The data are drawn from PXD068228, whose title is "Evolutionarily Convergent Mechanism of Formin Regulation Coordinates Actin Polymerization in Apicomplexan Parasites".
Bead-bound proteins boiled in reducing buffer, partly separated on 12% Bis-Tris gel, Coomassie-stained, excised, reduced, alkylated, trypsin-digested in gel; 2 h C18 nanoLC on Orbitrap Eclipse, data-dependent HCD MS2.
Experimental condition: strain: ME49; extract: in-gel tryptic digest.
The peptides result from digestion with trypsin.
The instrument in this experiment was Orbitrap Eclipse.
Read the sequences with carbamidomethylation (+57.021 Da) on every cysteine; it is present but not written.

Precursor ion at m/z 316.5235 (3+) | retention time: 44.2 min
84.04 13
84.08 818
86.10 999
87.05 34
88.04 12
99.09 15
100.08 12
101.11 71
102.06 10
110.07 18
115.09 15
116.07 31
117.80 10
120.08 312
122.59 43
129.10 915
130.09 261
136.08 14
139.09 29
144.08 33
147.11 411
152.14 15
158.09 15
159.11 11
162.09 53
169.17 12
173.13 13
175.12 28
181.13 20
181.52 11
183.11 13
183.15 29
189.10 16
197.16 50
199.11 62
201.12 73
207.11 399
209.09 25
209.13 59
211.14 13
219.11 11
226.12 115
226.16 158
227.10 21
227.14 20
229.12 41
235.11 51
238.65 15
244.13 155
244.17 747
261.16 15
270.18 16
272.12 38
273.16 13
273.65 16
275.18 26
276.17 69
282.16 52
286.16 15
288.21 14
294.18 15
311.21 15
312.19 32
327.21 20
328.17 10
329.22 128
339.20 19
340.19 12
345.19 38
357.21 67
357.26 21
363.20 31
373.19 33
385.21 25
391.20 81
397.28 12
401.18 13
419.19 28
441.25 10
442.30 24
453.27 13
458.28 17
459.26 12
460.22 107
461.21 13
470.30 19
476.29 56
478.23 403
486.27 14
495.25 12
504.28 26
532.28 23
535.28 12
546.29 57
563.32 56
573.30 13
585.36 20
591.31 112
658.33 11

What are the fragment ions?
147.11 y1 +K, 244.17 y2 +P, 122.59 y2++, 585.36 y5 +DIL, 235.11 b2 +SF, 363.20 b3 +K, 478.23 b4 +D, 591.31 b5 +I, 129.10 y1-H2O, 130.09 y1-NH3, 226.16 y2-H2O, 227.14 y2-NH3, 345.19 b3-H2O, 460.22 b4-H2O, 207.11 a2, 563.32 a5, 183.15 int(LP-CO), 201.12 int(DI-CO), 211.14 int(LP), 229.12 int(DI), 244.13 int(KD), 276.17 int(FK), 357.21 int(KDI), 391.20 int(FKD), 470.30 int(KDIL), 504.28 int(FKDI), 84.08 imm. K-NH3, 86.10 imm. L/I, 88.04 imm. D, 101.11 imm. K, 120.08 imm. F

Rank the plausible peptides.
1. SFKDILPK | confident

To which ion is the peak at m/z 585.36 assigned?
At m/z 585.36 the ion is y5, which denotes the last 5 residues (DILPK), charge 1+.

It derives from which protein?
Major surface antigen p30 (P13664), residues 242 to 249 (shared; other genes: 5).